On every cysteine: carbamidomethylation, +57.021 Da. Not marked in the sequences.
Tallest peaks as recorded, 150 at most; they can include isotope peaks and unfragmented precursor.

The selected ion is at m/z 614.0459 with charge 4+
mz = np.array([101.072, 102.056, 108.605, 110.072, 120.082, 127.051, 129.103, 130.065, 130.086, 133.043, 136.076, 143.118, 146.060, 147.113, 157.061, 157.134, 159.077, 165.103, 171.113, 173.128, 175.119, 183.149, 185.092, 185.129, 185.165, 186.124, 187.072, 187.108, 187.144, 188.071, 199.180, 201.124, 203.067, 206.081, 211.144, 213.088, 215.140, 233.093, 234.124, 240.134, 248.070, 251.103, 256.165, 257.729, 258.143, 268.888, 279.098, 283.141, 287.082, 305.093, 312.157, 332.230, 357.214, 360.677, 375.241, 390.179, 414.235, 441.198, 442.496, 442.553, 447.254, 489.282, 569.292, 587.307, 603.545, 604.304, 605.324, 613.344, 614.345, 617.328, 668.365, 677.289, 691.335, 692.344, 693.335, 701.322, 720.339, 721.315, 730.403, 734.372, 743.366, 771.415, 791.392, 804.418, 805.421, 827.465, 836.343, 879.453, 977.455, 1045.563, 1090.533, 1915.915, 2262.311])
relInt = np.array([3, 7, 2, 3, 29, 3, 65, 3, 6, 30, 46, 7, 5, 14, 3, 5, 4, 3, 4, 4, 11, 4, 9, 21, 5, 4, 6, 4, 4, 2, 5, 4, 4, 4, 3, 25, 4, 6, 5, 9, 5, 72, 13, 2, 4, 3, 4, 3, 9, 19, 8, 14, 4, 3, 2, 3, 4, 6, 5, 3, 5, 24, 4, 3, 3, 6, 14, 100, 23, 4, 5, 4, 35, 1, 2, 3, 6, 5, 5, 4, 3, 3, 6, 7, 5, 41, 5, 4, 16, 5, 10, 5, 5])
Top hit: DYCSGLPDVEKVIADADSADGKK
Reliability: 90%
Precursor error: +4.8 ppm | Matched intensity: 41% | Bonds covered: 10 of 22 | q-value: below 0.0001 | From protein: Thioredoxin family protein (FUT82_06380, A0A0B7GQA7) | Residues: 18-40 | Precursor neutral mass: 2452.154 Da
Assignments: 102.06 [imm(E)] | 129.10 [y(1)-H2O] | 130.09 [y(1)-NH3] | 133.04 [imm(C(cam))] | 136.08 [imm(Y)] | 147.11 [y(1)] | 240.13 [internal SGL-H2O] | 251.10 [a(2)] | 258.14 [internal SGL] | 279.10 [b(2)] | 287.08 [internal CSG-H2O] | 305.09 [internal CSG] | 312.16 [internal PDV] | 332.23 [y(3)] | 357.21 [internal VEK] | 360.68 [y(7) 2+] | 441.20 [internal PDVE] | 447.25 [y(4)] | 569.29 [internal PDVEK] | 587.31 [y(6)-H2O] | 605.32 [y(6)] | 668.37 [internal PDVEKV] | 791.39 [y(8)] | 879.45 [y(17) 2+] | 977.46 [y(10)] | 1090.53 [y(11)]

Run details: Recorded for this sample: material: cell pellet. The proteins were cleaved with trypsin. MS/MS acquired on Q Exactive.